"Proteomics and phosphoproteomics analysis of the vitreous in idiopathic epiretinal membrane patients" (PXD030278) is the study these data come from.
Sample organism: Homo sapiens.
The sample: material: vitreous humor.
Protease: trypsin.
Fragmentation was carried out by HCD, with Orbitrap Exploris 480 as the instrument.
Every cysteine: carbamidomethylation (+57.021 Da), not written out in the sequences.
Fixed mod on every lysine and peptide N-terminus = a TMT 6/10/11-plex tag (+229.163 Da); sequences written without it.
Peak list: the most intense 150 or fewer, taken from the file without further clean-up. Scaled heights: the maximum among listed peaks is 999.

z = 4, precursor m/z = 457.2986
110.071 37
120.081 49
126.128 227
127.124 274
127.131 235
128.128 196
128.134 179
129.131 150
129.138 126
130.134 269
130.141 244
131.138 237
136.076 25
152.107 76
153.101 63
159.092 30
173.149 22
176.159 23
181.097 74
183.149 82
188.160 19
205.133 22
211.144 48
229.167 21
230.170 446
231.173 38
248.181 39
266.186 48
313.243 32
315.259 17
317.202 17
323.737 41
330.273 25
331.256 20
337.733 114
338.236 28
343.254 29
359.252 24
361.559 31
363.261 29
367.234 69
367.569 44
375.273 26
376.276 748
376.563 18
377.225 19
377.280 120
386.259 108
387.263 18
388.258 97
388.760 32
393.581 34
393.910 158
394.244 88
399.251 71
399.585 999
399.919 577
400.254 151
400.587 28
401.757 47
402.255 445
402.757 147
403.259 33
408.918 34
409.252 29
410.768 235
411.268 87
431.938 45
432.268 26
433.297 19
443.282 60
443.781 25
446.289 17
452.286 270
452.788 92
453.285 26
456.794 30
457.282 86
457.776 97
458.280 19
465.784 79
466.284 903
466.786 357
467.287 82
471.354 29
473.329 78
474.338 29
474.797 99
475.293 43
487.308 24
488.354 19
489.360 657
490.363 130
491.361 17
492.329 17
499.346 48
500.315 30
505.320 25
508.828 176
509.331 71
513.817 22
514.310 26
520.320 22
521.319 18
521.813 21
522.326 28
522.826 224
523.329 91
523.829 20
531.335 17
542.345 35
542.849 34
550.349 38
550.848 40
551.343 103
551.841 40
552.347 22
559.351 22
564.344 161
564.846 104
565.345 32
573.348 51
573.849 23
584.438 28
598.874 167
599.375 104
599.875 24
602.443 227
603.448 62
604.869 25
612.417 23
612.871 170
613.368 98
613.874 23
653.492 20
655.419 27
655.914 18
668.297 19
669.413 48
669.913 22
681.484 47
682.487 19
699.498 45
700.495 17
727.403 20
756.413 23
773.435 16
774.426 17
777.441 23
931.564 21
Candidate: SKEQLT[Dehydrated]PLIK
Confidence in the match: 0.90
Cleavages seen: 9 of 9
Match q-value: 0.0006
Order taken from the database: none
Assigned peaks: 126.128 reporter | 127.124 reporter | 127.131 reporter | 128.128 reporter | 128.134 reporter | 129.131 reporter | 129.138 reporter | 130.134 reporter | 130.141 reporter | 131.138 reporter | 153.101 internal-T[Dehydrated]P-CO | 181.097 internal-T[Dehydrated]P | 183.149 internal-PL-CO | 211.144 internal-PL | 230.170 tag ion | 231.173 tag ion isotope | 317.202 b1 | 337.733 b2++ | 338.236 b2++ isotope | 359.252 y1-NH3 | 376.276 y1 | 377.280 y1 isotope | 402.255 b3++ | 402.757 b3++ isotope | 403.259 b3++ 2nd isotope | 466.284 b4++ | 466.786 b4++ isotope | 467.287 b4++ 2nd isotope | 487.308 internal-KE | 489.360 y2 | 490.363 y2 isotope | 513.817 b5-H2O++ | 514.310 b5-NH3++ | 522.826 b5++ | 523.329 b5++ isotope | 523.829 b5++ 2nd isotope | 564.344 b6++ | 564.846 b6++ isotope | 565.345 b6++ 2nd isotope | 602.443 y3 | 603.448 y3 isotope | 612.871 b7++ | 613.368 b7++ isotope | 613.874 b7++ 2nd isotope | 669.413 b8++ | 669.913 b8++ isotope | 681.484 y4-H2O | 682.487 y4-H2O isotope | 699.498 y4 | 700.495 y4 isotope | 931.564 b4